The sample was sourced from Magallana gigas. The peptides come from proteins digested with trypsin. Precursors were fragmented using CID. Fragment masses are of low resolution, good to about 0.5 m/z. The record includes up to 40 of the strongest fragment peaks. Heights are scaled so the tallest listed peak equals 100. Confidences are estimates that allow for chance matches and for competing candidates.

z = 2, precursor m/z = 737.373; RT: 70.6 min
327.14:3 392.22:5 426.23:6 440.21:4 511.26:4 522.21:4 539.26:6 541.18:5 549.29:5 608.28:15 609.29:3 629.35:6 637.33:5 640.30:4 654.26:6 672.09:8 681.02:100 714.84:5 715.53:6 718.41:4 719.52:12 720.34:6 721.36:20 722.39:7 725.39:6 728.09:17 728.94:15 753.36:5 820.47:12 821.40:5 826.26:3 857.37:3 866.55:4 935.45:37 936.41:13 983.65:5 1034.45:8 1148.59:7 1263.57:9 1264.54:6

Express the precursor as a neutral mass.
It is 1472.731 Da, since (m/z − 1.00728) × 2 gives that value.

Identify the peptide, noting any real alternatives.
#1 IPDNVDVISESSAK: 99%

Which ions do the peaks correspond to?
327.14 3 ?
392.22 5 y4
426.23 6 ?
440.21 4 b4
511.26 4 a5
522.21 4 b5-NH3
539.26 6 b5
541.18 5 ?
549.29 5 ?
608.28 15 y6
609.29 3 y6 isotope
629.35 6 ?
637.33 5 b6-NH3
640.30 4 ?
654.26 6 b6
672.09 8 y13-H2O 2+
681.02 100 y13 2+
714.84 5 ?
715.53 6 ?
718.41 4 ?
719.52 12 ?
720.34 6 ?
721.36 20 y7
722.39 7 y7 isotope
725.39 6 a7
728.09 17 precursor-H2O 2+
728.94 15 ?
753.36 5 b7
820.47 12 y8
821.40 5 y8 isotope
826.26 3 ?
857.37 3 ?
866.55 4 b8
935.45 37 y9
936.41 13 ?
983.65 5 ?
1034.45 8 y10
1148.59 7 y11
1263.57 9 y12
1264.54 6 y12 isotope

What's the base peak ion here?
m/z 681.02 = y13 2+; the last 13 residues (PDNVDVISESSAK), charge 2+.

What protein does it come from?
MACPF domain-containing protein (A0A8W8IH54), residues 146 to 159; the same sequence is also encoded elsewhere (other genes: 6).

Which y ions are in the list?
y4, y6, y7, y8, y9, y10, y11, y12 and y13.